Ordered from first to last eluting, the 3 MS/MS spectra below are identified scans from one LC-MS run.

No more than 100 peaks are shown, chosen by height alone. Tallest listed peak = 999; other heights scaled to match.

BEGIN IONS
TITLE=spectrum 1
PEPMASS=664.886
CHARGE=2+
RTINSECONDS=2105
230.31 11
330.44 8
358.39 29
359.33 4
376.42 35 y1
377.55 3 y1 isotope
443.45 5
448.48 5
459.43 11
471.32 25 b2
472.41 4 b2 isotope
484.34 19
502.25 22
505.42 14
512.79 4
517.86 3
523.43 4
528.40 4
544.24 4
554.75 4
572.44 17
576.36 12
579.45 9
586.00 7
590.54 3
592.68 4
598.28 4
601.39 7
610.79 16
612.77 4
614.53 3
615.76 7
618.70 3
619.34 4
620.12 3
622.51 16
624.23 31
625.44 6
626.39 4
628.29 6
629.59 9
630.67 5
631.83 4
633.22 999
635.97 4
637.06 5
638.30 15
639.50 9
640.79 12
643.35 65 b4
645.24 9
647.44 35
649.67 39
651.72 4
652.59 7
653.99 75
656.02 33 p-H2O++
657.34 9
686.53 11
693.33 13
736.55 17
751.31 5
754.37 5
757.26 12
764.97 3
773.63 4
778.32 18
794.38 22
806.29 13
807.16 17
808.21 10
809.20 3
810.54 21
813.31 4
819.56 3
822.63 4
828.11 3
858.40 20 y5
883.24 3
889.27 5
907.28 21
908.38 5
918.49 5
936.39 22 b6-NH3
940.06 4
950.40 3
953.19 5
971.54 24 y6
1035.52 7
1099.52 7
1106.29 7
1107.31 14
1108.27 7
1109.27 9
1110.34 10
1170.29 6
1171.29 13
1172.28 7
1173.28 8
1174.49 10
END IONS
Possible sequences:
* [+229.1629]-QLTAYM[+15.9949]K[+229.1629]: 0.90
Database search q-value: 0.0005
Organism: Homo sapiens

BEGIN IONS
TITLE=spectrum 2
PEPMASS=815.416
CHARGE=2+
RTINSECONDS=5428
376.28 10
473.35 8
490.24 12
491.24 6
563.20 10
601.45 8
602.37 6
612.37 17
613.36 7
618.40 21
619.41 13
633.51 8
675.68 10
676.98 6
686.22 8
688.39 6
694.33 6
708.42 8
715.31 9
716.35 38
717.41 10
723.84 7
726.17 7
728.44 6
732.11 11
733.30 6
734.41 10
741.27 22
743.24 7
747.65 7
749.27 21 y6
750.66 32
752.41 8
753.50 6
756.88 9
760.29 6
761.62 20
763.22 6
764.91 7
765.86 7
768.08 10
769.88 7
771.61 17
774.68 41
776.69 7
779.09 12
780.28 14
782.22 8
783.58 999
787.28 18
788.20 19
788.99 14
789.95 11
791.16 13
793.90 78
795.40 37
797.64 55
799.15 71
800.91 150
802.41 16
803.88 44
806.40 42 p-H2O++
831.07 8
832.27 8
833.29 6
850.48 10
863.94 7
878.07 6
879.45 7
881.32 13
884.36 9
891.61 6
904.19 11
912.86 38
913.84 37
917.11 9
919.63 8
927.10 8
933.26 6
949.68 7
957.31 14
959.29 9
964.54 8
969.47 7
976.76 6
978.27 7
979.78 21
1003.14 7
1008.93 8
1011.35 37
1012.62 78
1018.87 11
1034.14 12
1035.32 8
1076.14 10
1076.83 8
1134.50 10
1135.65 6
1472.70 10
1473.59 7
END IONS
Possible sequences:
* [+229.1629]-SSTQM[+15.9949]TWGALFR: 0.90
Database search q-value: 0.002
Organism: Homo sapiens

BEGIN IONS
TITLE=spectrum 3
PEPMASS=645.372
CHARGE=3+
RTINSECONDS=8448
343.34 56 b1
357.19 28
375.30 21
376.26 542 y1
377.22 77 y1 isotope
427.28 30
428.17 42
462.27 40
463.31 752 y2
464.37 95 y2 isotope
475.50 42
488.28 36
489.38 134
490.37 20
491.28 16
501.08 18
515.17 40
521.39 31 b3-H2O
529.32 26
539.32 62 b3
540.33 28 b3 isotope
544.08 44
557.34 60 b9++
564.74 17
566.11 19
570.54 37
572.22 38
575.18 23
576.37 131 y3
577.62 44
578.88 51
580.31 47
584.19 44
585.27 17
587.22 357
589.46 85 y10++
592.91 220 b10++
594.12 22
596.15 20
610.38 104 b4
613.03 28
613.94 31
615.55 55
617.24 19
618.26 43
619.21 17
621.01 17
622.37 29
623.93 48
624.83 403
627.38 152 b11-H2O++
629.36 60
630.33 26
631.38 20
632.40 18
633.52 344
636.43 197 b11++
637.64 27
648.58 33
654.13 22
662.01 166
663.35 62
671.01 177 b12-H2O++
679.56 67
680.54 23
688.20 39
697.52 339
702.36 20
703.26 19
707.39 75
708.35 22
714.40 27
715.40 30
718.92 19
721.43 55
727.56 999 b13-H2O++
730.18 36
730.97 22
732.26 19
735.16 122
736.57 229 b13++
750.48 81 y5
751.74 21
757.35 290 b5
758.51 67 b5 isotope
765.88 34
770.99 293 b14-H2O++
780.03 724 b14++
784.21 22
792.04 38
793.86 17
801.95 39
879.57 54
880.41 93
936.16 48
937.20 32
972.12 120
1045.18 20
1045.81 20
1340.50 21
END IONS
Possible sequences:
* [+229.1629]-IPVAFPSGDASSLSK[+229.1629]: 0.99
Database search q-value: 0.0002
Organism: Homo sapiens

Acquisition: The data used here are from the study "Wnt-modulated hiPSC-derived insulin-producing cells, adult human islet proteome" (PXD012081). The sample is from Homo sapiens. The proteins were cleaved with trypsin. The spectra come from Orbitrap Fusion, and fragmentation was by CID. Expect fragment mass errors of up to 0.5 m/z.